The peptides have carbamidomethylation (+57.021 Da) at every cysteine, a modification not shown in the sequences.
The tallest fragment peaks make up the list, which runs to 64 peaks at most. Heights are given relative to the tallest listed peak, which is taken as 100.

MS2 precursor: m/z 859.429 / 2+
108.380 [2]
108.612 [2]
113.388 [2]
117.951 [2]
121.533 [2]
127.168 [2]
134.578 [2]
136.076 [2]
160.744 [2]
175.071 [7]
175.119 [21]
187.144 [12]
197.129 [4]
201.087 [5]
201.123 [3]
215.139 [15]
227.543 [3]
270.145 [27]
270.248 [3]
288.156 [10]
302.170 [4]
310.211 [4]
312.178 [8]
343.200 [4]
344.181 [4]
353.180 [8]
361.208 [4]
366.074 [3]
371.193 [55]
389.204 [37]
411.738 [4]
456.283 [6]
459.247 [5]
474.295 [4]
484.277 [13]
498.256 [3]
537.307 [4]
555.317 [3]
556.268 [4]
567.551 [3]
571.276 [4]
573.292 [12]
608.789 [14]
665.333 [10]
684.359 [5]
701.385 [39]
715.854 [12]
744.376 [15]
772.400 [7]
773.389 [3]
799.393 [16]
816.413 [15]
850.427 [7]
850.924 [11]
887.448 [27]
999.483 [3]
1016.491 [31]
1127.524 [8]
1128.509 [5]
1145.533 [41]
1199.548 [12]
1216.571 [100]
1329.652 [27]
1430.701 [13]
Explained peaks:
* 175.119 = y1 +R
* 312.178 = y2 +H
* 459.247 = y3 +F
* 573.292 = y4 +N
* 701.385 = y5 +K
* 816.413 = y6 +D
* 887.448 = y7 +A
* 1016.491 = y8 +E
* 1145.533 = y9 +E
* 1216.571 = y10 +A
* 608.789 = y10(2+)
* 1329.652 = y11 +I
* 665.333 = y11(2+)
* 1430.701 = y12 +T
* 715.854 = y12(2+)
* 772.400 = y13(2+) +L
* 175.071 = b2 +SS
* 288.156 = b3 +L
* 389.204 = b4 +T
* 556.268 = y4-NH3
* 1127.524 = y9-H2O
* 1128.509 = y9-NH3
* 1199.548 = y10-NH3
* 270.145 = b3-H2O
* 371.193 = b4-H2O
* 484.277 = b5-H2O
* 555.317 = b6-H2O
* 684.359 = b7-H2O
* 361.208 = a4
* 850.427 = parent-H2O(2+)
* 850.924 = parent-NH3(2+)
* 187.144 = internal LT-CO
* 197.129 = internal LT-H2O
* 201.087 = internal AE
* 201.123 = internal SL
* 215.139 = internal LT
* 302.170 = internal SLT
Best candidate: SSLTIAEEADKNFHR, confident
Share of listed intensity explained: 85%
Backbone bonds with an ion: 13 of 14
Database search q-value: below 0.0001
Stretches of unproven order: none

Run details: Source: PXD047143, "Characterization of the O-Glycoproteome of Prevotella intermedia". The sample derives from Prevotella intermedia ATCC 25611 = DSM 20706. Sample conditions: strain: ATCC 25611. The protease here was trypsin. The experiment used Orbitrap Fusion Lumos as its mass spectrometer.